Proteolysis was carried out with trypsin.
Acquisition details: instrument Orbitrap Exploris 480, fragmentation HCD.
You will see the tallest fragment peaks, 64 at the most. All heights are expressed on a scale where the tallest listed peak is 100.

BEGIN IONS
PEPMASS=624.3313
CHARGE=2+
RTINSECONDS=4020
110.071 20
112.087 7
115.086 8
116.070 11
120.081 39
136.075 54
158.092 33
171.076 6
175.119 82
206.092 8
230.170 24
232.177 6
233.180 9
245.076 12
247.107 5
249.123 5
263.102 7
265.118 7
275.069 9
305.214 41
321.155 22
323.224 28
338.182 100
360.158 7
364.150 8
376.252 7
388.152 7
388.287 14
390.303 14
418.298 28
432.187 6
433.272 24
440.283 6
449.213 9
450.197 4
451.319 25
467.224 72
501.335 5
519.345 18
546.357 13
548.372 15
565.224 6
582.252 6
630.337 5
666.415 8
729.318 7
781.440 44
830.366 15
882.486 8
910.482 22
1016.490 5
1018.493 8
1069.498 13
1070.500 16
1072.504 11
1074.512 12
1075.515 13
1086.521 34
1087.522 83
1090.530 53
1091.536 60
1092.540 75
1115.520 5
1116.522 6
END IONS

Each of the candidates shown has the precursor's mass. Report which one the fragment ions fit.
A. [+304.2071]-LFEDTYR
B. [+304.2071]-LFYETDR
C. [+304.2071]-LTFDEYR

The answer is C.

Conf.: firm
Explained peaks:
mz,ion
112.087,immonium R-NH3
120.081,immonium F
136.075,immonium Y
158.092,y1-NH3
175.119,y1
245.076,DE internal
249.123,TF internal
263.102,FD internal
305.214,cleaved tag
321.155,y2-NH3
338.182,y2
364.150,TFD internal
390.303,a1
418.298,b1
449.213,y3-H2O
450.197,y3-NH3
467.224,y3
501.335,b2-H2O
519.345,b2
565.224,y4-NH3
582.252,y4
666.415,b3
729.318,y5
781.440,b4
830.366,y6
882.486,a5
910.482,b5